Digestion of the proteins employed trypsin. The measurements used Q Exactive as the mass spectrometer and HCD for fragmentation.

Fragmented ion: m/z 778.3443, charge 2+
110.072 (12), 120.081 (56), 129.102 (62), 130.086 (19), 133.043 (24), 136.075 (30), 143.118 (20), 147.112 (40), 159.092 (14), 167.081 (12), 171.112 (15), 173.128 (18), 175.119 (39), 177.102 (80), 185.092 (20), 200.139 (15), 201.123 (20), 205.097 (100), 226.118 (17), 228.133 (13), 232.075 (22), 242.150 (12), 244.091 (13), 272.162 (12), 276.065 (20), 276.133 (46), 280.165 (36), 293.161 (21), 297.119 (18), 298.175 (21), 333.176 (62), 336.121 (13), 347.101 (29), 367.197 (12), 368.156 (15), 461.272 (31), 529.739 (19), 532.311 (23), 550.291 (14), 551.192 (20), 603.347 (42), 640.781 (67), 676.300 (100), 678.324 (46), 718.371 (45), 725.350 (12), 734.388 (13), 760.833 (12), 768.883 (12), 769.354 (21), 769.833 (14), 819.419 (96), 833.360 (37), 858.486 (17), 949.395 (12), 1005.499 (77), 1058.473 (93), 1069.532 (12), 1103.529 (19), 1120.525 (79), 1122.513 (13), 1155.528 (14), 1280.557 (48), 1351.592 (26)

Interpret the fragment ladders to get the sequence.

In neutral form, the 2+ precursor at m/z 778.3443 has a mass of 1554.674 Da.

y ions in order from the C-terminus, measured from water plus a proton (19.018):
y1 147.112: +128.094 = K
y 333.176: +186.064 = a gap (could be W, or A + D, or E + G, in either order)
y 461.272: +128.096 = K
y 532.311: +71.039 = A
y 603.347: +71.036 = A
y 718.371: +115.024 = D
y 819.419: +101.048 = T
y 1005.499: +186.080 = W
y 1120.525: +115.026 = D
y 1351.592: +231.067 = a gap (could be A + C(+57.02), in either order)
MH+ minus the last y ion: 204.09 = a gap (could be F + G, in either order)

b series | from N-terminus | start H+ (1.007):
b2 205.097: +204.090 = a gap (could be F + G, in either order)
b3 276.133: +71.036 = A
b5 551.192: +275.059 = a gap (could be C(+57.02) + D, in either order)

b 276.133 plus y 1120.525 differs from the neutral mass plus two protons by 160.03 = C(+57.02)

Sequence with mass gaps: {204.090}AC[+57.0215]DWTDAAK{186.064}K.

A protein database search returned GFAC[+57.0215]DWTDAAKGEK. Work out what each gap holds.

GF accounts for the 204.090 gap (calc. 204.090).
GE accounts for the 186.064 gap (calc. 186.064).
Total: 1554.677 Da calculated, 1554.674 Da from the precursor.

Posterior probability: 0.99
Fragment annotation:
* 147.112 = y1 +K
* 333.176 = y3 +GE
* 461.272 = y4 +K
* 532.311 = y5 +A
* 603.347 = y6 +A
* 718.371 = y7 +D
* 819.419 = y8 +T
* 1005.499 = y9 +W
* 1120.525 = y10 +D
* 1351.592 = y12 +AC[+57.0215]
* 676.300 = y12^2+
* 205.097 = b2 +GF
* 276.133 = b3 +A
* 551.192 = b5 +C[+57.0215]D
* 129.102 = y1-H2O
* 130.086 = y1-NH3
* 177.102 = a2
* 769.833 = p-NH3^2+
* 200.139 = AK internal
* 232.075 = AC[+57.0215] internal
* 276.065 = C[+57.0215]D internal
* 347.101 = AC[+57.0215]D internal
* 120.081 = immonium F
* 133.043 = immonium C(cam)
* 159.092 = immonium W